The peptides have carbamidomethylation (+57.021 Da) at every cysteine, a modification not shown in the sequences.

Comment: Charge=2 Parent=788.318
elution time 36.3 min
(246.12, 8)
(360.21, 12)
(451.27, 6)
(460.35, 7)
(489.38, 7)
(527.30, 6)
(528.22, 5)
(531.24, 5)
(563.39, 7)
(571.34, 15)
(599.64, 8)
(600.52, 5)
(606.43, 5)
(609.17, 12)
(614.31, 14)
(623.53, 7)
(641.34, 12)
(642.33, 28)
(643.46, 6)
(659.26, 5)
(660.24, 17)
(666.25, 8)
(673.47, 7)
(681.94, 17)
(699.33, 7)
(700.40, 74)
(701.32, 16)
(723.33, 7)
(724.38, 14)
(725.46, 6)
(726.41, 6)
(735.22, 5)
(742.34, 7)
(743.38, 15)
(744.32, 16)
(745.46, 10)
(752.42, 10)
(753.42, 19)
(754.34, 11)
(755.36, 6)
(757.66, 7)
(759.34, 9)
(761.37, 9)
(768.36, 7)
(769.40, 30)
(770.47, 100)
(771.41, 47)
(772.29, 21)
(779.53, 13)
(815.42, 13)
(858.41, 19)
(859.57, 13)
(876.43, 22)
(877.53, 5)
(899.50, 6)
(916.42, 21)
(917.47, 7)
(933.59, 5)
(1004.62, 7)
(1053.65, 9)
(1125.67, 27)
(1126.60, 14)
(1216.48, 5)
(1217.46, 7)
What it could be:
#1 EDDYHTDPAGDAGGR	99%
Chemical formula: C63H90N20O28
Monoisotopic mass: 1574.6233 Da
Explained intensity: 39%
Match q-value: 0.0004
Protein: Superoxide dismutase [Cu-Zn] (sodC, Q1D024)
Organism: Myxococcus xanthus
Order not shown by the fragments: E1-D2, D3-Y4, P8-D11, A12-R15
Marked peaks: y4 or b3 at 360.21, y11(2+) at 527.30, b5-H2O at 642.33, b5-H2O iso1 at 643.46, b5 at 660.24, y13(2+) at 666.25, y8 at 700.40, y8 iso1 at 701.32, b6-H2O at 743.38, b6-NH3 at 744.32, b6 at 761.37, precursor-H2O(2+) at 779.53, y9 at 815.42, b7-H2O at 858.41, b7-H2O iso1 at 859.57, b7 at 876.43, b7 iso1 at 877.53, y10-NH3 at 899.50, y10 at 916.42, y10 iso1 at 917.47, y11 at 1053.65, b11 at 1216.48

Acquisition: Source organism: Myxococcus xanthus DK 1622. Proteolysis: trypsin. Fragmentation was carried out by CID, with LTQ Orbitrap Velos as the instrument. Low-resolution MS/MS; allow 0.5 m/z on fragment masses.